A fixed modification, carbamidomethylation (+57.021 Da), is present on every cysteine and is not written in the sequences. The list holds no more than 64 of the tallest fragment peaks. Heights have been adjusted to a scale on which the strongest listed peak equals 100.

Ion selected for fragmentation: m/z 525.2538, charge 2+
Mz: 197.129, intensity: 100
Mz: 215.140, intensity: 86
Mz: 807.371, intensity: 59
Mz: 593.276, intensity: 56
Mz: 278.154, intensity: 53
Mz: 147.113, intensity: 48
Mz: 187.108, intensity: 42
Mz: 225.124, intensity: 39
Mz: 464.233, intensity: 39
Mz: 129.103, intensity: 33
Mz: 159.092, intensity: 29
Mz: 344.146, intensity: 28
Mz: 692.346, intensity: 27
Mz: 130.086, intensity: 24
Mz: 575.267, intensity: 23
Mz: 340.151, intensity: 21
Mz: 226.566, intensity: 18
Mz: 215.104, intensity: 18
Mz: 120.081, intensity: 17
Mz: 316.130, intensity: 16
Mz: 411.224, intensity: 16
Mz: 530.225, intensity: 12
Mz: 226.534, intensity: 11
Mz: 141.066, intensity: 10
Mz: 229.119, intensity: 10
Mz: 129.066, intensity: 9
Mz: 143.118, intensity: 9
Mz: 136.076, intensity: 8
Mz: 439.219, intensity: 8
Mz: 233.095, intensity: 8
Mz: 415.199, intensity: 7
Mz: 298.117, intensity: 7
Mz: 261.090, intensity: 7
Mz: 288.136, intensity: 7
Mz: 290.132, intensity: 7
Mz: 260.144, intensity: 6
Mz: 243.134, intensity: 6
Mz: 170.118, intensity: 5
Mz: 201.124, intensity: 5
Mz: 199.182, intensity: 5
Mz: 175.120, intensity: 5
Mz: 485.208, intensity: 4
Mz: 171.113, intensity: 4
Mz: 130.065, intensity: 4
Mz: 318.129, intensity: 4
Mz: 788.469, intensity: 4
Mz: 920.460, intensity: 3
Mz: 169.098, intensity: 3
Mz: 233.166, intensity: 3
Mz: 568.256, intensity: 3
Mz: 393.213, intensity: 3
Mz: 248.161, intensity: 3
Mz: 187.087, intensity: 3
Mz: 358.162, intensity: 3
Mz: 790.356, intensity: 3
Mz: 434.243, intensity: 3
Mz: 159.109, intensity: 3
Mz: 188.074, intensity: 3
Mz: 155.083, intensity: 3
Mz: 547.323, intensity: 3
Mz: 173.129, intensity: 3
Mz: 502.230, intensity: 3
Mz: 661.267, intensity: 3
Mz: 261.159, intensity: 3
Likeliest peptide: ELDVEWMK
Conf.: almost certain
PTMs: none
Calculated monoisotopic mass: 1048.4899 Da
Precursor mass error: +3.0 ppm
Intensity explained: 72%
Bonds covered: 7 of 7
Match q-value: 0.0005
Protein match: Fibronectin type-III domain-containing protein (Ferpe_1845, H9UEF3)
Residues: 789-796
Taxon: Fervidobacterium pennivorans
Order not fixed by the main ion series: none
Fragment assignments: y1 = 147.113, y2 = 278.154, y3 = 464.233, y4 = 593.276, y5 = 692.346, y6 = 807.371, y7 = 920.460, b2 = 243.134, b3 = 358.162, y1-18 = 129.103, y1-17 = 130.086, y2-18 = 260.144, y4-18 = 575.267, y4-18^2+ = 288.136, b2-18 = 225.124, b3-18 = 340.151, b4-18 = 439.219, a2 = 215.140, int. DV-28 = 187.108, int. LD-28 = 201.124, int. DV = 215.104, int. LD = 229.119, int. WM-28 = 290.132, int. EW-18 = 298.117, int. EW = 316.130, int. WM = 318.129, int. DVE = 344.146, int. VEW = 415.199, int. DVEW = 530.225, W immonium = 159.092

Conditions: The sample was prepared from Fervidobacterium pennivorans DSM 9078. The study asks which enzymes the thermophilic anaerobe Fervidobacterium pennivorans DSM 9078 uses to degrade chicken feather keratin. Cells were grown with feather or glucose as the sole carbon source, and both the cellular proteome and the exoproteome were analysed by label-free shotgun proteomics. The sample: strain: DSM 9078; genome: CP003260. The peptides come from proteins digested with trypsin. Recorded on Orbitrap Exploris 480.